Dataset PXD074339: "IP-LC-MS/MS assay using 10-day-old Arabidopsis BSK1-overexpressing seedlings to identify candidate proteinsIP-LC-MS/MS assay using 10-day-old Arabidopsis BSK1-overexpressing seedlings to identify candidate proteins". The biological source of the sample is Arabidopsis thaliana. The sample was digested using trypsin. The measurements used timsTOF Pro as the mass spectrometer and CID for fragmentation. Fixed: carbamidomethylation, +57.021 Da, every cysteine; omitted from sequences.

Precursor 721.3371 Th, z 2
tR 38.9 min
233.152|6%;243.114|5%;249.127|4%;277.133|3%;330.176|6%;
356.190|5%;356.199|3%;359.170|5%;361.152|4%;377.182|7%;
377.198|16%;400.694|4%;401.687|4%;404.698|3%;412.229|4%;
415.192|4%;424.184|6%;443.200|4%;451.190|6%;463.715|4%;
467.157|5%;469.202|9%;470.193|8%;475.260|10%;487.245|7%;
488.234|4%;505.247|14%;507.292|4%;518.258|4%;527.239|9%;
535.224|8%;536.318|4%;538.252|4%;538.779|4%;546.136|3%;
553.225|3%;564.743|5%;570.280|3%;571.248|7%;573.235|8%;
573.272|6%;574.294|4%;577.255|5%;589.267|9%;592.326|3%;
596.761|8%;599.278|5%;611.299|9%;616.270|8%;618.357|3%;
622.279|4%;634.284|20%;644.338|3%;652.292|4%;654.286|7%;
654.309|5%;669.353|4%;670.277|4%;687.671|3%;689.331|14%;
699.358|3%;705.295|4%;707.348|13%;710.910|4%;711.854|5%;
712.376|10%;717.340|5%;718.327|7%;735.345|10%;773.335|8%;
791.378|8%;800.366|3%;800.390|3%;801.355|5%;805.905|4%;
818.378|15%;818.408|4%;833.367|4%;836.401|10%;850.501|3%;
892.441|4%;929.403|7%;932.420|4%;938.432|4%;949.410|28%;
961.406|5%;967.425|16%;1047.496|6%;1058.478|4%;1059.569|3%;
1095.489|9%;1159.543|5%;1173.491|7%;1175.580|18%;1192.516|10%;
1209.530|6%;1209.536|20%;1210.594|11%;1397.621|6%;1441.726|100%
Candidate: TFQGAETTMQNLT
Conf.: almost certain
Modified residues: none
Formula: C60H96N16O23S
Backbone bonds with an ion: 9 of 12
Observed mass: 1440.660 Da
Order not shown by the fragments: T1-F2, G4-A5, L12-T13
Ions assigned: 949.410 b9-H2O+, 634.284 b6+, 967.425 b9+, 818.378 b8-H2O+, 689.331 y6-H2O+, 505.247 b5+, 707.348 y6+, 1192.516 b11-NH3+, 475.260 y4+, 735.345 b7+, 836.401 b8+, 589.267 y5-NH3+, 1095.489 b10+, 791.378 y7-NH3+, 616.270 b6-H2O+, 377.182 b3+, 718.327 b7-NH3+, 487.245 b5-H2O+, 330.176 y3-NH3+, 233.152 y2+, 1209.530 b11+, 1047.496 y10-H2O+, 717.340 b7-H2O+, 359.170 b3-H2O+, 249.127 b2+, 356.199 internal QNL